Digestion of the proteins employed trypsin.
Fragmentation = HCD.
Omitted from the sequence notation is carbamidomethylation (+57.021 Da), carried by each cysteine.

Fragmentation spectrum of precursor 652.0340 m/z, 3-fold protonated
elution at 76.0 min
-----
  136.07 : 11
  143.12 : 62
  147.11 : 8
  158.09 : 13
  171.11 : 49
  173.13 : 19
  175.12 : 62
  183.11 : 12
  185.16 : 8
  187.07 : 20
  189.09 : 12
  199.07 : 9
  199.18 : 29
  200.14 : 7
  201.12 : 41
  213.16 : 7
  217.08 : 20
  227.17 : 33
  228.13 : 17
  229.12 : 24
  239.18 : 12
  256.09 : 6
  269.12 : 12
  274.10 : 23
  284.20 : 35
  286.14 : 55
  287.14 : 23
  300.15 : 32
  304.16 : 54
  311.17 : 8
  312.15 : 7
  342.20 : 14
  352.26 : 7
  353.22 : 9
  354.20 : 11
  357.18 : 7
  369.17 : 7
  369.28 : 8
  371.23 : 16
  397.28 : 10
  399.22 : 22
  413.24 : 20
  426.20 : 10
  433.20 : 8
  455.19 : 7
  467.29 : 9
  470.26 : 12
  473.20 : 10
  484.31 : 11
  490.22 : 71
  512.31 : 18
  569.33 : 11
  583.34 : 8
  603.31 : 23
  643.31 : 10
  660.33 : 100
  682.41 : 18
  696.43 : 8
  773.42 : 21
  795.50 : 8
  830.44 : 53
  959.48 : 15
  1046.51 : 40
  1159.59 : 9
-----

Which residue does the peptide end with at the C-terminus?
Arginine (R)

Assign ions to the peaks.
175.12 -> y1 | 304.16 -> y2 | 433.20 -> y3 | 490.22 -> y4 | 603.31 -> y5 | 660.33 -> y6 | 773.42 -> y7 | 830.44 -> y8 | 959.48 -> y9 | 1046.51 -> y10 | 1159.59 -> y11 | 171.11 -> b2 | 286.14 -> b3 | 399.22 -> b4 | 512.31 -> b5 | 682.41 -> b7 | 795.50 -> b8 | 158.09 -> y1-NH3 | 287.14 -> y2-NH3 | 473.20 -> y4-NH3 | 643.31 -> y6-NH3 | 143.12 -> a2 | 371.23 -> a4 | 484.31 -> a5 | 173.13 -> int(LS-CO) | 183.11 -> int(LS-H2O) | 187.07 -> int(AD) | 189.09 -> int(SE-CO) | 199.07 -> int(SE-H2O) | 199.18 -> int(IL-CO) | 201.12 -> int(LS) | 217.08 -> int(SE) | 227.17 -> int(IL) | 228.13 -> int(GLG) | 229.12 -> int(DI) | 256.09 -> int(SEG-H2O) | 274.10 -> int(SEG) | 284.20 -> int(LLG) | 300.15 -> int(ADI) | 342.20 -> int(DIL) | 357.18 -> int(EGLG) | 397.28 -> int(ILLG) | 413.24 -> int(ADIL)

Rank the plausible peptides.
- VADILLGLLSEGLGLGEER - almost certain, 99%